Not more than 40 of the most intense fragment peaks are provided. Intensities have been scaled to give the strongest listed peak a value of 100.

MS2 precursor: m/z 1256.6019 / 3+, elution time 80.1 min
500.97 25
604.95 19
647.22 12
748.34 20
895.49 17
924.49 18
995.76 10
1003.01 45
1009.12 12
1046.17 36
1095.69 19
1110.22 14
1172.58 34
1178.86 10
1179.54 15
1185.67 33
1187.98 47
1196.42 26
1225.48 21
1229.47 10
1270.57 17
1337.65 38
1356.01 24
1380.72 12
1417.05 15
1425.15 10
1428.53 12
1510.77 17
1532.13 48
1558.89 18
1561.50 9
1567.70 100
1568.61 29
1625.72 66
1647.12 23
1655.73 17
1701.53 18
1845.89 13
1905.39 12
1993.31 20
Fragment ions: 647.22 = y_5; 748.34 = y_6; 895.49 = y_7; 1270.57 = y_10; 1532.13 = y_12; 1845.89 = y_15; 1095.69 = y_18^2; 1187.98 = y_20^2; 1337.65 = y_23^2; 1567.70 = y_27^2; 1625.72 = y_28^2; 604.95 = b_11^2; 1561.50 = b_28^2; 1558.89 = y_27-H2O^2; 1110.22 = b_21-H2O^2; 1428.53 = b_26-H2O^2 or b_26-NH3^2
Likeliest peptide: AFNSVDPTFDNSVPSKSEAKDNFFEVFTPVFER (prob. 90%)
Mods: none
Molecular formula: C172H247N41O55
Calculated mass: 3766.7791 Da
Precursor mass error: +1.3 ppm
Share of listed intensity explained: 49%
Bond coverage: 12 of 32
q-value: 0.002
Protein: DnaJ homolog subfamily C member 2 (DNAJC2, Q99543)
Position in protein: 156-188
Organism: Homo sapiens
Order not shown by the fragments: A1-V5, P7-D10, S12-V13, P14-S15, K16-E18, A19-D21, N22-F23, F24-V26, P29-R33

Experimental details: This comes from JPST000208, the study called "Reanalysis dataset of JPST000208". organism=Homo sapiens. Sample details: material: cultured cells; health: colorectal cancer; mixed cell lines: SW480 (non-metastatic) and SW620 (metastatic). The digesting enzyme was trypsin. MS/MS acquired on LTQ Orbitrap Velos. Fragment tolerance: 0.5 m/z.